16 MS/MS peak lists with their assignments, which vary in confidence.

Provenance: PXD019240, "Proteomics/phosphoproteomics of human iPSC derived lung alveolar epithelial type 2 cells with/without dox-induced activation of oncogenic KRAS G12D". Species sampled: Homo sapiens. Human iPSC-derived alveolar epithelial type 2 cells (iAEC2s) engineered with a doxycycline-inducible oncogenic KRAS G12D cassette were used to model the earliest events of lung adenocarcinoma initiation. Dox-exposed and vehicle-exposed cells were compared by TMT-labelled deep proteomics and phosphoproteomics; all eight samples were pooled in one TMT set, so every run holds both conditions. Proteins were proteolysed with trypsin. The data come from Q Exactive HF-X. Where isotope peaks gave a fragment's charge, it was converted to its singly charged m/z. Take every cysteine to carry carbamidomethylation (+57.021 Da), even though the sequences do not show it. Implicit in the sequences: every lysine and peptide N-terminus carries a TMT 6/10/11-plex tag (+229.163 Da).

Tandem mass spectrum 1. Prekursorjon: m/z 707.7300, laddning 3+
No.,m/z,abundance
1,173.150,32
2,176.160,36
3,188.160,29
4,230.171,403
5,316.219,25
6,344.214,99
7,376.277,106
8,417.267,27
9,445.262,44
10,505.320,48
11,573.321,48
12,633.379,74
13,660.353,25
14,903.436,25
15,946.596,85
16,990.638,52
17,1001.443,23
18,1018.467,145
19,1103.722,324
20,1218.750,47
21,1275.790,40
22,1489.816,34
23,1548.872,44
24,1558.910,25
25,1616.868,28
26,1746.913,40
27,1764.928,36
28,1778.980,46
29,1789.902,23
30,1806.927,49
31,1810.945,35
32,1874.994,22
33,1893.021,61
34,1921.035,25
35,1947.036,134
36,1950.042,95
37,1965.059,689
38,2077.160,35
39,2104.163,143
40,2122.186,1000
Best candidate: NTQSNEDLKQEK (confidence 99%)
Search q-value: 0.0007
Order taken from the database: N5-E6
Fragment matches: 230.171 = cleaved tag, 316.219 = a1, 344.214 = b1, 376.277 = y1, 417.267 = a2, 445.262 = b2, 505.320 = y2, 573.321 = b3, 633.379 = y3, 660.353 = b4, 903.436 = b6, 990.638 = y4, 1001.443 = b7-NH3, 1018.467 = b7, 1103.722 = y5, 1218.750 = y6, 1548.872 = y9, 1616.868 = b10

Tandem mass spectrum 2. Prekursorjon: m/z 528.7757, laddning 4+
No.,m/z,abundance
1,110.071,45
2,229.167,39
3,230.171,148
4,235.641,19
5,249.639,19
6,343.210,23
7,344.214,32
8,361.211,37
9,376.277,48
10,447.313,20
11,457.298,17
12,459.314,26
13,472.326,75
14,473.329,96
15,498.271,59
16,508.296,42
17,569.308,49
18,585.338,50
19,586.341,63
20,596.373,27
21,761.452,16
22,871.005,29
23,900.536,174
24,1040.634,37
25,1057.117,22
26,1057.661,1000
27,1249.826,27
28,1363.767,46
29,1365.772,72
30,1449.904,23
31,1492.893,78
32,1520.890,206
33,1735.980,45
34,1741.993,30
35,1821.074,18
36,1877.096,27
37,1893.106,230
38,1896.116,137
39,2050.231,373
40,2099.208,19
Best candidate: MHAPPINM[Oxidation]ESVHM[Oxidation]K (confidence 90%)
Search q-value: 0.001
Order taken from the database: P4-M13
Fragment matches: 110.071 = imm H, 230.171 = cleaved tag, 249.639 = b2^2, 361.211 = b1, 376.277 = y1, 459.314 = y2-CH4SO, 498.271 = b2, 569.308 = b3, 596.373 = y3-CH4SO

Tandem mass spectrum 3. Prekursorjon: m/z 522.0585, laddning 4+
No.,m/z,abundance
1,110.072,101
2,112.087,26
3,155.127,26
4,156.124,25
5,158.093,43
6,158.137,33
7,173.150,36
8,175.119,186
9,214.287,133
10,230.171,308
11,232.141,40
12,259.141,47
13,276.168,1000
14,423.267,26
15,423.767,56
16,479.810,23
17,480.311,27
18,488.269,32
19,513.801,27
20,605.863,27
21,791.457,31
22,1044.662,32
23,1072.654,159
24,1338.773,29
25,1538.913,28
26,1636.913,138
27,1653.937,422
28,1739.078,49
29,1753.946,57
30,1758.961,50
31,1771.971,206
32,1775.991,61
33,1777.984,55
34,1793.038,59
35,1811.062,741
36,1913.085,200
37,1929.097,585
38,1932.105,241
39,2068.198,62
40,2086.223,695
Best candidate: SGNKLNHQKDTR (confidence 99%)
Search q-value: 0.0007
Order taken from the database: S1-N3, H7-D10
Fragment matches: 110.072 = imm H, 112.087 = imm R-NH3, 158.093 = y1-NH3, 175.119 = y1, 230.171 = cleaved tag, 259.141 = y2-NH3, 276.168 = y2, 423.267 = b4^2, 479.810 = b5^2, 480.311 = b5^2 iso1, 488.269 = b3, 1044.662 = a6, 1072.654 = b6, 1793.038 = b10-NH3

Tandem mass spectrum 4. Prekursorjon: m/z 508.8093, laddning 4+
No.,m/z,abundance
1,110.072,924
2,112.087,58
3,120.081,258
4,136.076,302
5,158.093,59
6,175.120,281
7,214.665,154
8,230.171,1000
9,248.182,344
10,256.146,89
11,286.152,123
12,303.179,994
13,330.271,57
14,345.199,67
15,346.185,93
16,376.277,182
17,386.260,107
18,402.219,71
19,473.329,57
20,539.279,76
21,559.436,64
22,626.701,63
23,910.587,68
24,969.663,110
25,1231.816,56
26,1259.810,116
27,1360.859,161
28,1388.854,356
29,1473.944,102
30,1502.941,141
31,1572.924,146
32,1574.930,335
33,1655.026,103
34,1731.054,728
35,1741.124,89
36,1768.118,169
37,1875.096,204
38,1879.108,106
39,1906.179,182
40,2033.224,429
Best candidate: KWKEELLDQR (confidence 90%)
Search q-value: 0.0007
Order taken from the database: K1-E4, L6-D8
Fragment matches: 112.087 = imm R-NH3, 158.093 = y1-NH3, 175.120 = y1, 230.171 = cleaved tag, 286.152 = y2-NH3, 303.179 = y2, 559.436 = a1, 1231.816 = a4, 1259.810 = b4, 1360.859 = a5, 1388.854 = b5

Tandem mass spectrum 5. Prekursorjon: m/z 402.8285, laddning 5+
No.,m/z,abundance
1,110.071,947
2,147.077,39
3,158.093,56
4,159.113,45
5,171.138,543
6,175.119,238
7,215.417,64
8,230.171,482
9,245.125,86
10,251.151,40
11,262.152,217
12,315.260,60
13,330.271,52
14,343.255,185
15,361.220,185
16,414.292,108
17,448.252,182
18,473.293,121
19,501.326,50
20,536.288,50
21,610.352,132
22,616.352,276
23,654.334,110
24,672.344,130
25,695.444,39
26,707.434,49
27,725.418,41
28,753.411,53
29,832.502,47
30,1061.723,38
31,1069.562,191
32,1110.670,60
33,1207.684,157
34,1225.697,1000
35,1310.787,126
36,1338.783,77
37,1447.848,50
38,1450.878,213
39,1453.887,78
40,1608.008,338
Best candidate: LASDHKDIHSSVSR (confidence 99%)
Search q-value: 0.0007
Order taken from the database: H9-S10
Fragment matches: 110.071 = imm H, 158.093 = y1-NH3, 175.119 = y1, 230.171 = cleaved tag, 245.125 = y2-NH3, 251.151 = int(IH), 262.152 = y2, 315.260 = a1, 343.255 = b1, 361.220 = y3, 414.292 = b2, 448.252 = y4, 473.293 = int(KD), 501.326 = b3, 610.352 = int(DHK), 616.352 = b4, 654.334 = y6-H2O, 672.344 = y6, 725.418 = a5, 753.411 = b5, 1110.670 = b6, 1207.684 = b7-H2O, 1225.697 = b7, 1310.787 = a8, 1338.783 = b8

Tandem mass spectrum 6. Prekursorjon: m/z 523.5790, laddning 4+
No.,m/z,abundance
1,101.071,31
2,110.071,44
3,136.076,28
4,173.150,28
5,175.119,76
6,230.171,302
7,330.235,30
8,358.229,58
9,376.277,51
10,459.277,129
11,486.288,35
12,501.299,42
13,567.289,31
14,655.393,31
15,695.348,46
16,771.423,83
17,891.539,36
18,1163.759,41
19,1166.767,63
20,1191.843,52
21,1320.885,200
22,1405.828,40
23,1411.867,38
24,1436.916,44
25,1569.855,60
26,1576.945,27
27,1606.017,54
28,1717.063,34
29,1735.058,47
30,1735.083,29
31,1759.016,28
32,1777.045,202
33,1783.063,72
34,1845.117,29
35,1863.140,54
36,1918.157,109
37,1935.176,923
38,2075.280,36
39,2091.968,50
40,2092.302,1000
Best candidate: QQAVDETKKK (confidence 90%)
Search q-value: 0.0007
Order taken from the database: A3-D5, T7-K9
Fragment matches: 101.071 = imm Q, 230.171 = cleaved tag, 330.235 = a1, 358.229 = b1, 376.277 = y1, 486.288 = b2, 771.423 = b5, 1191.843 = y4, 1320.885 = y5, 1606.017 = y8, 1717.063 = y9-NH3

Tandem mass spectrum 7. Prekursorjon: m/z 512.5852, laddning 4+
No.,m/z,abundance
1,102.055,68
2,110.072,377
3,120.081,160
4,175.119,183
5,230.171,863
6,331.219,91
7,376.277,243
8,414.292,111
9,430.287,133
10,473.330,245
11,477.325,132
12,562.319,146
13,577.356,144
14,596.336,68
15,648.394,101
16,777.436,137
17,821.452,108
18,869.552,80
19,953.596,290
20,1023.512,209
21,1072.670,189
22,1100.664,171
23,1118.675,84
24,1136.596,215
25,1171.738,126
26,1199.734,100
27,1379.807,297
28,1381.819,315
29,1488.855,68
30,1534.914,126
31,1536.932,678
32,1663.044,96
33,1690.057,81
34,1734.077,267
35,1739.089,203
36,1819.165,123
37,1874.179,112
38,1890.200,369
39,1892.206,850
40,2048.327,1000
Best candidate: GGFAVQAKKPK (confidence 90%)
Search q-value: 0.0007
Order taken from the database: G1-A4, V5-K9
Fragment matches: 120.081 = imm F, 230.171 = cleaved tag, 376.277 = y1, 473.330 = y2, 562.319 = b4, 1199.734 = b8-H2O

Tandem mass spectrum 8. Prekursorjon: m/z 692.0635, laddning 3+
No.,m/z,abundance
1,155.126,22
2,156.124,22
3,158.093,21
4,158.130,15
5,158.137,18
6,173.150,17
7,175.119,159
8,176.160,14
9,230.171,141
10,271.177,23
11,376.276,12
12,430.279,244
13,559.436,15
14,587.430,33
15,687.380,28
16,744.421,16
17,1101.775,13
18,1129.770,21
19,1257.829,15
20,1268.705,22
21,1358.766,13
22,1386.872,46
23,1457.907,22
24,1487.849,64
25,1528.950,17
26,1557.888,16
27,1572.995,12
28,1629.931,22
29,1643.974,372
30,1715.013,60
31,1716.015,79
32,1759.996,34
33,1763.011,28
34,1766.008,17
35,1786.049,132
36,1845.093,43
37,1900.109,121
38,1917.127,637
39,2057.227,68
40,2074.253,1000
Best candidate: NEEATKHLETSK (confidence 60%) / DAPGTGEEAQGKVK (confidence 10%) / something else (confidence 30%)
The evidence is split between these peptides.
Fragment matches (best match): 230.171 = cleaved tag, 376.276 = y1, 1268.705 = b7

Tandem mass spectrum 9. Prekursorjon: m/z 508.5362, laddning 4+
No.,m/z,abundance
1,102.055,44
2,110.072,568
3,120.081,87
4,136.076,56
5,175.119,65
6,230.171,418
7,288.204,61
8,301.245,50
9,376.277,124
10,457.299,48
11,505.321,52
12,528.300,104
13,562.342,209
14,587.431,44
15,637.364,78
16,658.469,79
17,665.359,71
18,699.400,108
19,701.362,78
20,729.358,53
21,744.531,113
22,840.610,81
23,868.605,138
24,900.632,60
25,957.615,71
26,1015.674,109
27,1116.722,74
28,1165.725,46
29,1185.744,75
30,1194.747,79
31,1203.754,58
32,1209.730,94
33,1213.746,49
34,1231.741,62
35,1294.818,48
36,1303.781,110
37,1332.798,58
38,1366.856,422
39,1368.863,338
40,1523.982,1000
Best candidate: M[Oxidation]ASGHAFQPDLVKR (confidence 90%)
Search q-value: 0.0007
Order taken from the database: M1-H5, F7-D10, L11-K13
Fragment matches: 110.072 = imm H, 120.081 = imm F, 175.119 = y1, 230.171 = cleaved tag, 528.300 = b4-CH4SO, 665.359 = b5-CH4SO, 701.362 = a5, 729.358 = b5, 744.531 = y4, 1213.746 = y8-H2O, 1231.741 = y8

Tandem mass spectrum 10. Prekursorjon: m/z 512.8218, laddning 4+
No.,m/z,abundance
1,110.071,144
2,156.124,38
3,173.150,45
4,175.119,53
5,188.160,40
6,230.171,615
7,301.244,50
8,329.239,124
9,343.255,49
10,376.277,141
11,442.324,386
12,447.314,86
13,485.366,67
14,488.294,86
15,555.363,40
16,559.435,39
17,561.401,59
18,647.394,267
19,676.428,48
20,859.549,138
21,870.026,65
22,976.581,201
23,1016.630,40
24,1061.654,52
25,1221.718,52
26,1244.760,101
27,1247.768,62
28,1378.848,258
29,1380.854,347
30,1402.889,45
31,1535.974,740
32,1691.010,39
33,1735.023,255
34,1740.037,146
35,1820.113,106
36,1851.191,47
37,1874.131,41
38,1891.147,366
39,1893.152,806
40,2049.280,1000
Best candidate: AEKAWKPSSK (confidence 60%) / something else (confidence 40%)
Fragment matches: 230.171 = cleaved tag, 376.277 = y1, 647.394 = y4, 1244.760 = y7-NH3

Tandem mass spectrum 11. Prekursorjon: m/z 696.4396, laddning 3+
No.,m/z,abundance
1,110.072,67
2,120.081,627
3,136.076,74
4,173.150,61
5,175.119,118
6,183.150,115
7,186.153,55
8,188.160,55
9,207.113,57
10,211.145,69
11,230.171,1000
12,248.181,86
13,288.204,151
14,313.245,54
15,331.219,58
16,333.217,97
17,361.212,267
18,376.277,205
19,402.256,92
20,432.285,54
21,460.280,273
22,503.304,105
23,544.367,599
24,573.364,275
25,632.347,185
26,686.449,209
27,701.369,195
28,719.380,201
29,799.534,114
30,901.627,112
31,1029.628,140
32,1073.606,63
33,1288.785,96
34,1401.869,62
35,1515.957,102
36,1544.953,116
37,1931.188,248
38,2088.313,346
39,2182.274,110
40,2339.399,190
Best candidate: MVILLCNLKPAK (confidence 99%)
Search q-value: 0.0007
Order taken from the database: C6-N7, P10-A11
Fragment matches: 230.171 = cleaved tag, 333.217 = a1, 361.212 = b1, 376.277 = y1, 432.285 = a2, 460.280 = b2, 544.367 = y3, 573.364 = b3, 686.449 = b4, 799.534 = b5, 901.627 = y4, 1073.606 = b7, 1288.785 = y7, 1401.869 = y8

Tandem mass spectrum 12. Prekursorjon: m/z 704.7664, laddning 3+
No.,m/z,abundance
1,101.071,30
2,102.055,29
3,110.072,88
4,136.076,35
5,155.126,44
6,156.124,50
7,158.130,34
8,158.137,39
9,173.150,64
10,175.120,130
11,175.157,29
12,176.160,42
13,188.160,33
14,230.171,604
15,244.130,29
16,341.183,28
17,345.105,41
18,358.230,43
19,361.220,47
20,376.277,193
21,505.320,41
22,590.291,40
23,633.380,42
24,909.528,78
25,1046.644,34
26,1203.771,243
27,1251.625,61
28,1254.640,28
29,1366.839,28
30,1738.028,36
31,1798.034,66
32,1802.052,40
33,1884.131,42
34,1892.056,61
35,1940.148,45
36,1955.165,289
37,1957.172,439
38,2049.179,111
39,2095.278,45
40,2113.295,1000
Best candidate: GSKKDYIQEK (confidence 90%)
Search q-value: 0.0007
Order taken from the database: G1-D5
Fragment matches: 101.071 = imm Q, 102.055 = imm E, 136.076 = imm Y, 230.171 = cleaved tag, 376.277 = y1, 505.320 = y2, 633.380 = y3, 909.528 = y5, 1203.771 = b5, 1366.839 = b6

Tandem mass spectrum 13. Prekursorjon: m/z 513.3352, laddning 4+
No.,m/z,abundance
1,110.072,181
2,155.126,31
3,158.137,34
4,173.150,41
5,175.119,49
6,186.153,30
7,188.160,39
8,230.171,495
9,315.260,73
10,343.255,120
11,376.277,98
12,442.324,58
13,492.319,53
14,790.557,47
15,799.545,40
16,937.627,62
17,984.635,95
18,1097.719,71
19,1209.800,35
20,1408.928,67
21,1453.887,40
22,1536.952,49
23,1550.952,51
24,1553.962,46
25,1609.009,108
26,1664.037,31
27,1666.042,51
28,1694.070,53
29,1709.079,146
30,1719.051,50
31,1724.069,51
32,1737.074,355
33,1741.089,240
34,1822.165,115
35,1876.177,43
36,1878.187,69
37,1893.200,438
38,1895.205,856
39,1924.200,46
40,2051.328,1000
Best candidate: LVAENKFGKK (confidence 90%)
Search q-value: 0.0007
Order taken from the database: A3-E4, N5-K6, G8-K9
Fragment matches: 230.171 = cleaved tag, 315.260 = a1, 343.255 = b1, 376.277 = y1, 442.324 = b2, 790.557 = y3, 937.627 = y4, 1408.928 = y6, 1609.009 = y8

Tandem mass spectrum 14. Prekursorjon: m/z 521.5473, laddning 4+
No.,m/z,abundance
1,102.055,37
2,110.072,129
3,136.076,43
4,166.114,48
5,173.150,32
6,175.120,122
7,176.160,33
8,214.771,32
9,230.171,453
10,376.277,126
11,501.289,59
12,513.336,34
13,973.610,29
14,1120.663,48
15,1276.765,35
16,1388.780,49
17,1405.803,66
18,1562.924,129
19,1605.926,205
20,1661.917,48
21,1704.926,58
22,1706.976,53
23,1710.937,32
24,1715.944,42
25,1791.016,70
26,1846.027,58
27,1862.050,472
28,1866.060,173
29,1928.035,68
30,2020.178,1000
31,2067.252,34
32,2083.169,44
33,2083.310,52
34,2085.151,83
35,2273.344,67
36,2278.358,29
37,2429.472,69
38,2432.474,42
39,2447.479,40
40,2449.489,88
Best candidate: M[Oxidation]TSIEREEKEK (confidence 90%)
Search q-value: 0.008
Order taken from the database: S3-I4, E7-E10
Fragment matches: 102.055 = imm E, 230.171 = cleaved tag, 376.277 = y1, 501.289 = b3-CH4SO, 973.610 = y4-H2O, 1120.663 = y5, 1276.765 = y6, 1388.780 = y7-NH3, 1405.803 = y7, 1605.926 = y9, 1706.976 = y10, 2083.169 = parent

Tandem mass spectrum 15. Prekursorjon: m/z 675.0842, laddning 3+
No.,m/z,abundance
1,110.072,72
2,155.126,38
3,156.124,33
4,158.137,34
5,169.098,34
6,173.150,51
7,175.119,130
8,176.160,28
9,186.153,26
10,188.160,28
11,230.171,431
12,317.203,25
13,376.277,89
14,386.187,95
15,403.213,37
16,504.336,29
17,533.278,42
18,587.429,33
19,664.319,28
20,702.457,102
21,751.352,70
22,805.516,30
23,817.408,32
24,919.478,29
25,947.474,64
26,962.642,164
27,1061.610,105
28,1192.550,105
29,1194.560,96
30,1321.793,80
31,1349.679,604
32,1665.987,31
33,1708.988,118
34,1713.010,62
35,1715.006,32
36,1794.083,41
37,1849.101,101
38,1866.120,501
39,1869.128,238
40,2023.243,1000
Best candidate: KDLMDKTQK (confidence 90%)
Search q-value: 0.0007
Order taken from the database: L3-D5, K6-T7
Fragment matches: 230.171 = cleaved tag, 376.277 = y1, 504.336 = y2, 587.429 = b1, 702.457 = b2, 962.642 = y4, 1061.610 = b5, 1321.793 = y7, 2023.243 = parent

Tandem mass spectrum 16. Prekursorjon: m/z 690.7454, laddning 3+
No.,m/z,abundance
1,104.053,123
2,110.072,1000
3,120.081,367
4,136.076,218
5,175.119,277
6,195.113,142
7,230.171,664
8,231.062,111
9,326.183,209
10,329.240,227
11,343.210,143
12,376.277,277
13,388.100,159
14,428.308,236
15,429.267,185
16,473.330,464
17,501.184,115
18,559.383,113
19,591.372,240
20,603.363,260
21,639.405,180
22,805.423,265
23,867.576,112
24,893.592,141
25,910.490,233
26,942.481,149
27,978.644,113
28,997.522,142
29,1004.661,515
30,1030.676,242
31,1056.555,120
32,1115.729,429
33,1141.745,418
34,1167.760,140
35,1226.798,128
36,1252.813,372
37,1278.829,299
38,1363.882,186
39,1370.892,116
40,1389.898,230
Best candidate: QAPLSQSDITILTPK (confidence 90%)
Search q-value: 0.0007
Order taken from the database: Q1-A2, P3-L4, S5-D8, I9-T13
Fragment matches: 230.171 = cleaved tag, 376.277 = y1, 429.267 = b2, 473.330 = y2, 639.405 = b4, 1056.555 = b8